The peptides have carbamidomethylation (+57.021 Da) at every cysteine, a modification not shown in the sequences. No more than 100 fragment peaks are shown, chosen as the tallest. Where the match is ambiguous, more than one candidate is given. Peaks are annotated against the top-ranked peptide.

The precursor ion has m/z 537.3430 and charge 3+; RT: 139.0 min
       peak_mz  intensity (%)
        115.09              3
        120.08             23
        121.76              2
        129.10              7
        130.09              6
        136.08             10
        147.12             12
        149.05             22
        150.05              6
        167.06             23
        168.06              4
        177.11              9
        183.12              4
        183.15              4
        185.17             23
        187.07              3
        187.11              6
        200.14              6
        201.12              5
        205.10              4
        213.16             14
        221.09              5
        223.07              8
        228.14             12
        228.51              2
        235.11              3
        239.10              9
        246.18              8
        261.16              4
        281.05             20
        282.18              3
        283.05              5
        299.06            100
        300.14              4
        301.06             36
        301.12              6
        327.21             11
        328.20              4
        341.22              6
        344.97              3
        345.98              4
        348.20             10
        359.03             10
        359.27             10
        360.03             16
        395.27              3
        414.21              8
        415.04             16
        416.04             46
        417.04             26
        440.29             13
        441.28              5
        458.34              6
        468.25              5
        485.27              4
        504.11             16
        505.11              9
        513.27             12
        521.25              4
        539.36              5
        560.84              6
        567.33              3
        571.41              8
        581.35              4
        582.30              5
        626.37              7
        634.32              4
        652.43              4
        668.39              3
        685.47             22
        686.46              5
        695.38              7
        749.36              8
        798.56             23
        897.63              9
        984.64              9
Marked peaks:
y1 +K 147.12
y2 +V 246.18
y3 +I 359.27
y4 +V 458.34
y6 +NL 685.47
y7 +L 798.56
y8 +V 897.63
y9 +S 984.64
b2 +IV 213.16
b3 +D 328.20
b5 +AN 513.27
b6 +L 626.37
y1-H2O 129.10
y1-NH3 130.09
b7-H2O 695.38
a2 185.17
a5 485.27
Sequence: IVDANLSVLNLVIVK 99%
Elemental formula: C74H132N18O21 | Theoretical neutral mass: 1608.9814 Da | Mass error: +16.0 ppm | Intensity explained: 23% | Backbone bonds with an ion: 11 of 14 | Taxon: Homo sapiens

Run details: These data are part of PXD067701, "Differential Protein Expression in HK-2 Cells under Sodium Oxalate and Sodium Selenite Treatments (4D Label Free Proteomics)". The sample was sourced from Homo sapiens. Sample details: strain: HK-2; material: cells. Protein digestion was performed with trypsin. Run on Q Exactive, fragmented with HCD.